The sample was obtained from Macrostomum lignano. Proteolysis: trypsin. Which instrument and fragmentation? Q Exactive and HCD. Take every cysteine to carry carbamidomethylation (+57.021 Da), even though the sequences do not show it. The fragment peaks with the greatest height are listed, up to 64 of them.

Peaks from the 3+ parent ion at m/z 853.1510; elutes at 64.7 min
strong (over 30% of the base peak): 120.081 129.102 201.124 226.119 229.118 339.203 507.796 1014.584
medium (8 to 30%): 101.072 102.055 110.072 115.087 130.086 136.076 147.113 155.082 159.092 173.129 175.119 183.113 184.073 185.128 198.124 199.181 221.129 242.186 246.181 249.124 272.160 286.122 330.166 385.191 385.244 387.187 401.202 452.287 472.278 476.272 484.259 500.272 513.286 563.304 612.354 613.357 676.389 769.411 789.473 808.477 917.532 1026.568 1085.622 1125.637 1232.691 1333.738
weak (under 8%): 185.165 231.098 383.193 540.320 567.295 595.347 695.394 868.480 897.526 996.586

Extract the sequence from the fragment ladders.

The 3+ precursor at m/z 853.1510 corresponds to a neutral mass of 2556.431 Da.

y series, read from the C-terminus, beginning at water plus a proton (19.018):
y1 147.113: +128.095 = K
y2 246.181: +99.068 = V
y4 476.272: +230.091 = possibly E + T, or M + V (order not shown)
y5 563.304: +87.032 = S
y6 676.389: +113.085 = L/I
y7 789.473: +113.084 = L/I
y8 917.532: +128.059 = Q
y9 1014.584: +97.052 = P
y10 1085.622: +71.038 = A
y11 1232.691: +147.069 = F
y12 1333.738: +101.047 = T
Going from the last y ion to the whole peptide (MH+): 1223.70 = unidentified residues

Stepping through the b ions from the N-terminus, beginning from a proton (1.007):
b2 229.118: +228.111 = possibly D + L/I, or E + V, or M + P (order not shown)
b3 330.166: +101.048 = T
b4 387.187: +57.021 = G
b5 500.272: +113.085 = L/I
b6 613.357: +113.085 = L/I
b ion 1026.568: +413.211 = unidentified residues
b ion 1125.637: +99.069 = V

Joining the ladders at b 1125.637 and y 1333.738: 99.07 = V

Partial sequence: <gap 228.111>TGLL<gap 413.211>VVTFAPQLLS<gap 230.091>VK. Any L could be I.

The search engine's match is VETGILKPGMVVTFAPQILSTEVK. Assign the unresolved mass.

VE weighs 228.111, for the gap of 228.111.
KPGM weighs 413.210, for the gap of 413.211.
TE weighs 230.090, for the gap of 230.091.
Its calculated mass is 2556.424 Da, and the precursor gives 2556.431.

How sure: 0.99
Assignments: 101.07 [imm. Q]; 102.06 [imm. E]; 120.08 [imm. F]; 129.10 [y1-H2O+]; 130.09 [y1-NH3+]; 147.11 [y1+]; 155.08 [int PG]; 198.12 [int PQ-CO]; 201.12 [a2+]; 221.13 [int TF-CO]; 226.12 [int PQ]; 229.12 [b2+]; 231.10 [int ET]; 242.19 [int LK]; 246.18 [y2+]; 249.12 [int TF]; 272.16 [int TGI]; 286.12 [int PGM]; 330.17 [b3+]; 339.20 [int PQI]; 385.19 [int PGMV]; 385.24 [int TGIL]; 387.19 [b4+]; 401.20 [int ETGI]; 452.29 [int PQIL]; 472.28 [a5+]; 476.27 [y4+]; 484.26 [int PGMVV]; 500.27 [b5+]; 507.80 [y9++]; 563.30 [y5+]; 595.35 [b6-H2O+]; 613.36 [b6+]; 676.39 [y6+]; 789.47 [y7+]; 917.53 [y8+]; 1014.58 [y9+]; 1026.57 [b10+]; 1085.62 [y10+]; 1125.64 [b11+]; 1232.69 [y11+]; 1333.74 [y12+]